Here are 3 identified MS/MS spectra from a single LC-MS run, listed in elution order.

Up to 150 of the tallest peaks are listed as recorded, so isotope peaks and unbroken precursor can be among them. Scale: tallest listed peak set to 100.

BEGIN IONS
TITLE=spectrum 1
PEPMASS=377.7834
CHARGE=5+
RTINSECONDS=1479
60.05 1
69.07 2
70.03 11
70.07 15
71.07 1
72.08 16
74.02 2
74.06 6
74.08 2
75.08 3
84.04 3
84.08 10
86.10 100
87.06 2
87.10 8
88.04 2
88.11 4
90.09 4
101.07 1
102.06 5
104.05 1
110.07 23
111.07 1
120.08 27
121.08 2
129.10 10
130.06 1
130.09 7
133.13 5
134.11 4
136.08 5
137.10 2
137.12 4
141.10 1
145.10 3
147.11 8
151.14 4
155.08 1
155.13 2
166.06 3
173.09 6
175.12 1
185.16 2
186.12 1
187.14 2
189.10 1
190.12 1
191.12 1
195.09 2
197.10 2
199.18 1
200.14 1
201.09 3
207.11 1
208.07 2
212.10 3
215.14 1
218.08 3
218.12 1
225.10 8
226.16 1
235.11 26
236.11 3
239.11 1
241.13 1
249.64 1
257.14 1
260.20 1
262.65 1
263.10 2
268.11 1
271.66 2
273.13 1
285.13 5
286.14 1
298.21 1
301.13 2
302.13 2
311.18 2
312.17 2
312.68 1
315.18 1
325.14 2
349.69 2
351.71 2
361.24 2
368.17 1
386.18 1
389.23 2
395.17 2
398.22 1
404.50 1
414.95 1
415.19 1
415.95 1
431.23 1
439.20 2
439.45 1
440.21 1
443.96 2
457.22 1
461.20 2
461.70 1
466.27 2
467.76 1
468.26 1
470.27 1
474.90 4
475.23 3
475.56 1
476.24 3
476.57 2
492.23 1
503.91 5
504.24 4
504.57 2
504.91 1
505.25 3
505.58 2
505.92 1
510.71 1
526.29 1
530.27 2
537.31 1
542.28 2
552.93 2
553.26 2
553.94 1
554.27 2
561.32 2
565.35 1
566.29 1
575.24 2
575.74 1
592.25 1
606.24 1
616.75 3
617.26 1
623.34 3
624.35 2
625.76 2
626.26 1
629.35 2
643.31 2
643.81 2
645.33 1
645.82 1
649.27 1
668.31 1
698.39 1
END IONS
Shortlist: {"LN[Deamidated]FSHGTHEYHAETIK": 0.99}
Molecular formula: C84H121N23O27
Explained intensity: 59%
Protein match: Pyruvate kinase PKM (PKM, P14618)
Matched peaks:
60.05 imm S
74.06 y1(2+)
84.04 imm E-18
84.08 imm K-17
86.10 imm L/I
87.10 imm L/I 13C
102.06 imm E
110.07 imm H
111.07 imm H 13C
120.08 imm F
121.08 imm F 13C
129.10 y1-18
130.09 y1-17
136.08 imm Y
147.11 y1
173.09 AE-28 internal
187.14 TI-28 internal
195.09 HG internal
197.10 SH-28 internal
201.09 AE internal
207.11 FS-28 internal
215.14 TI internal
225.10 SH internal
235.11 FS internal
236.11 FS internal 13C
239.11 TH internal
260.20 y2
263.10 N[Deamidated]F internal
273.13 YH-28 internal
301.13 YH internal
302.13 AET internal
349.69 y6(2+)
361.24 y3
431.23 y7(2+)
439.20 b8-18(2+)
474.90 y12(3+)
475.23 y12(3+) 13C
475.56 y12(3+) 13C2
503.91 y13(3+)
504.24 y13(3+) 13C
504.57 y13(3+) 13C2
552.93 y14(3+)
553.26 y14(3+) 13C
561.32 y5
643.31 y11(2+)
643.81 y11(2+) 13C
698.39 y6

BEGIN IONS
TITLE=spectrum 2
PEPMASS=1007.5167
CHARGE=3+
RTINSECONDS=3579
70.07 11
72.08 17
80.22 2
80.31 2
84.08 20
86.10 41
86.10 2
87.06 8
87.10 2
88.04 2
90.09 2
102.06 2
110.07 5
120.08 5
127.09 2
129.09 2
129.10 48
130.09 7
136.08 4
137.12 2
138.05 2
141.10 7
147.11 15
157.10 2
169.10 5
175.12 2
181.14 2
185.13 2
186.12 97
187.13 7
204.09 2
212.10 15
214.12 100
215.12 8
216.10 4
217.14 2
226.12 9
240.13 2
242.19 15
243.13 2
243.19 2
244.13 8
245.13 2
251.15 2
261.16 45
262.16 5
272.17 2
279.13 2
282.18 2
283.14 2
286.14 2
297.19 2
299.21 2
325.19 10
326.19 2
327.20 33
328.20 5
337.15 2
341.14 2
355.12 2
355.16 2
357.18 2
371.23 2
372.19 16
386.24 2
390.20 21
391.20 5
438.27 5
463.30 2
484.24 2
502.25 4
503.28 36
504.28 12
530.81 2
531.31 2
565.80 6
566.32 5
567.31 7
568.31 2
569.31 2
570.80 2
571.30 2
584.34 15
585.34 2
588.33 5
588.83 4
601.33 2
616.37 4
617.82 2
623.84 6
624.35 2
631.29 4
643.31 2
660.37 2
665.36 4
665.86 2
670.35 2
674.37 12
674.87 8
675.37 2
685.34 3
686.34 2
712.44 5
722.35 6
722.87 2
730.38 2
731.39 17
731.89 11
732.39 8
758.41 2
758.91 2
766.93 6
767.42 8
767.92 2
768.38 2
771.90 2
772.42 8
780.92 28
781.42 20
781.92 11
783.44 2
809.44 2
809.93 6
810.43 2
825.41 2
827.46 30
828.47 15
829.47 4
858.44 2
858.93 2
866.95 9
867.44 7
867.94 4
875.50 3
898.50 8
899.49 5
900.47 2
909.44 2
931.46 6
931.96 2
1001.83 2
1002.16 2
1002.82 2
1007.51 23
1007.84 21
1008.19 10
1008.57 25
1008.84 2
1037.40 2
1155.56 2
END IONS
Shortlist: {"NVIKEKYGKDATNVGDEGGFAPNILENK": 0.99}
Molecular formula: C132H210N36O45
Explained intensity: 79%
Protein match: Alpha-enolase (ENO1, P06733)
Matched peaks:
70.07 imm P
72.08 imm V
84.08 imm K-17
86.10 imm L/I
87.06 a1
87.10 imm L/I 13C
88.04 imm D
102.06 imm E
120.08 imm F
129.10 y1-18
130.09 y1-17
136.08 imm Y
141.10 AP-28 internal
147.11 y1
157.10 VG internal
169.10 AP internal
186.12 a2
187.13 a2 13C
212.10 PN internal
214.12 b2
215.12 b2 13C
216.10 TN internal
242.19 IK internal
243.13 LE internal
243.19 IK internal 13C
244.13 y2-17
245.13 y2-17 13C
261.16 y2
262.16 y2 13C
283.14 APN internal
299.21 a3
325.19 PNI internal
326.19 PNI internal 13C
327.20 b3
328.20 b3 13C
357.18 LEN internal
371.23 IKE internal
372.19 y3-18
386.24 KEK internal
390.20 y3
391.20 y3 13C
438.27 b4-17
503.28 y4
504.28 y4 13C
530.81 b9(2+)
566.32 b5-18
567.31 b5-17
568.31 b5-17 13C
584.34 b5
585.34 b5 13C
588.33 b10(2+)
588.83 b10(2+) 13C
616.37 y5
623.84 b11(2+)
624.35 b11(2+) 13C
665.36 b12-18(2+)
665.86 b12-18(2+) 13C
674.37 b12(2+)
674.87 b12(2+) 13C
675.37 b12(2+) 13C2
712.44 b6
722.35 y14-17(2+)
722.87 b13-17(2+)
731.39 b13(2+)
731.89 b13(2+) 13C
732.39 b13(2+) 13C2
771.90 b14-18(2+)
772.42 b14-17(2+)
780.92 b14(2+)
781.42 b14(2+) 13C
781.92 b14(2+) 13C2
809.44 b15(2+)
827.46 y7
828.47 y7 13C
829.47 y7 13C2
858.44 b16-17(2+)
866.95 b16(2+)
875.50 b7
898.50 y8
931.46 b17(2+)
931.96 b17(2+) 13C

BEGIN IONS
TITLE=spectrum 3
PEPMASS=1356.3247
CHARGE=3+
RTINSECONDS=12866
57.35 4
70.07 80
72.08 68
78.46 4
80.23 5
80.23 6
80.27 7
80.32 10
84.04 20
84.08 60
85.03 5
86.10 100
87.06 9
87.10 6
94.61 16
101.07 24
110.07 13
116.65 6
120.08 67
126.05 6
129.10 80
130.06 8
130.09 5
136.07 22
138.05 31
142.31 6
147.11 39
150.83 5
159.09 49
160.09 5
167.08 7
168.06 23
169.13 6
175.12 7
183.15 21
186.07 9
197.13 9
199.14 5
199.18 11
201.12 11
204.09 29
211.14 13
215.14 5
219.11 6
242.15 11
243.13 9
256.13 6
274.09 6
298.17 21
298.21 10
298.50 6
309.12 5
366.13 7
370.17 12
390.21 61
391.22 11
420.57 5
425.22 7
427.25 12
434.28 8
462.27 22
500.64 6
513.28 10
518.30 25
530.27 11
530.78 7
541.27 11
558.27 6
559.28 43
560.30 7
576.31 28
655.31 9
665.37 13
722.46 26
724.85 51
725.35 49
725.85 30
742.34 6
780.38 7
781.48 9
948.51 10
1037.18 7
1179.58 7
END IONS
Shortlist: {"KIGYNPDTVAFVPISGWNGDNMLEPSANMPWFKGWK": 0.90}
Molecular formula: C189H272N46O51S2
Explained intensity: 72%
Matched peaks:
70.07 imm P
72.08 imm V
84.04 imm E-18
84.08 imm K-17
86.10 imm L/I
87.06 imm N
87.10 imm L/I 13C
120.08 imm F
129.10 y1-18
130.09 y1-17
136.07 imm Y
147.11 y1
159.09 imm W
160.09 imm W 13C
169.13 VP-28 internal
183.15 PI-28 internal
197.13 VP internal
201.12 TV internal
211.14 PI internal
215.14 LE-28 internal
219.11 AF internal
243.13 LE internal
256.13 PSA internal
298.17 PIS internal
370.17 PSAN internal
390.21 y3
391.22 y3 13C
462.27 b4
518.30 y4
530.27 b10(2+)
530.78 b10(2+) 13C
541.27 PISGW internal
559.28 b5-17
576.31 b5
665.37 y5
724.85 y12(2+)
725.35 y12(2+) 13C
725.85 y12(2+) 13C2
948.51 y7

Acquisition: Source organism: Homo sapiens. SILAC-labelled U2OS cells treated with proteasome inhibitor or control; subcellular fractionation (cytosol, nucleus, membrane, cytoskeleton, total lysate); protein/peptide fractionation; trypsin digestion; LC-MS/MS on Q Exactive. Experimental condition: strain: U2OS; material: cells; method: SILAC labelling, Q Exactive. Proteins were proteolysed with trypsin. Note that fragmentation was by HCD.